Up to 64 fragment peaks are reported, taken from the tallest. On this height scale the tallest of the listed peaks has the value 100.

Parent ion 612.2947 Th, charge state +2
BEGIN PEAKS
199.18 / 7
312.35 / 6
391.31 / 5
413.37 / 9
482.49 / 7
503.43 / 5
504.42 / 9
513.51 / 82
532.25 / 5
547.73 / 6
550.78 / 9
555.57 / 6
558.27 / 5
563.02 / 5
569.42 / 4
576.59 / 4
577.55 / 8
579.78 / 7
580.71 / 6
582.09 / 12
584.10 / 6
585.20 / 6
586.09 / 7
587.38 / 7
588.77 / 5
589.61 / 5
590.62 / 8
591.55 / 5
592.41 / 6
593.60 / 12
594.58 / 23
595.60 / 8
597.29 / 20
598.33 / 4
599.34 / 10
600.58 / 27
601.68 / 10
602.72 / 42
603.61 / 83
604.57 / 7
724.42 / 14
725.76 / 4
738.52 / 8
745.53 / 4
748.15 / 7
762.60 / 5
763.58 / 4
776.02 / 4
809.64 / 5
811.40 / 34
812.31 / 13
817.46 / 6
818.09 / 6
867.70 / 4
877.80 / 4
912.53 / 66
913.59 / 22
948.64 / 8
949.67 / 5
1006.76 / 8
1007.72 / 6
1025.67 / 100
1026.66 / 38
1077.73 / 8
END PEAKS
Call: VVITSM(+15.99)DADEK, probability 99%
Elemental formula: C50H86N12O21S
Mass error: -0.2 ppm
Matched intensity: 60%
Bond coverage: 10 of 10
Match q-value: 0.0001
Neutral mass: 1222.575 Da
Fragment annotation:
BEGIN PEAKS
199.18 / 7 b2
312.35 / 6 b3
391.31 / 5 y3
413.37 / 9 b4
482.49 / 7 b5-H2O
503.43 / 5 ?
504.42 / 9 y9-H2O++
513.51 / 82 y9++
532.25 / 5 ?
547.73 / 6 ?
550.78 / 9 ?
555.57 / 6 ?
558.27 / 5 ?
563.02 / 5 y10++
569.42 / 4 ?
576.59 / 4 ?
577.55 / 8 y5
579.78 / 7 ?
580.71 / 6 ?
582.09 / 12 ?
584.10 / 6 ?
585.20 / 6 ?
586.09 / 7 ?
587.38 / 7 ?
588.77 / 5 ?
589.61 / 5 ?
590.62 / 8 ?
591.55 / 5 ?
592.41 / 6 ?
593.60 / 12 ?
594.58 / 23 ?
595.60 / 8 ?
597.29 / 20 ?
598.33 / 4 ?
599.34 / 10 ?
600.58 / 27 ?
601.68 / 10 ?
602.72 / 42 ?
603.61 / 83 precursor-H2O++
604.57 / 7 ?
724.42 / 14 y6
725.76 / 4 ?
738.52 / 8 ?
745.53 / 4 ?
748.15 / 7 ?
762.60 / 5 b7
763.58 / 4 ?
776.02 / 4 ?
809.64 / 5 ?
811.40 / 34 y7
812.31 / 13 y7 isotope
817.46 / 6 ?
818.09 / 6 ?
867.70 / 4 ?
877.80 / 4 ?
912.53 / 66 y8
913.59 / 22 y8 isotope
948.64 / 8 b9
949.67 / 5 b9 isotope
1006.76 / 8 ?
1007.72 / 6 ?
1025.67 / 100 y9
1026.66 / 38 y9 isotope
1077.73 / 8 b10
END PEAKS

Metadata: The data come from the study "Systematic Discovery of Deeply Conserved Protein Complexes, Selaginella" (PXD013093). The sample analysed here came from Selaginella moellendorffii. Experimental condition: run type: fraction series; material: green tissue; extract: native protein extract, size exclusion chromatography; fraction: SEC fraction 26. Enzymatic digestion was performed using trypsin. Acquisition was done on Orbitrap Fusion Lumos. Fragment masses are of low resolution, good to about 0.5 m/z.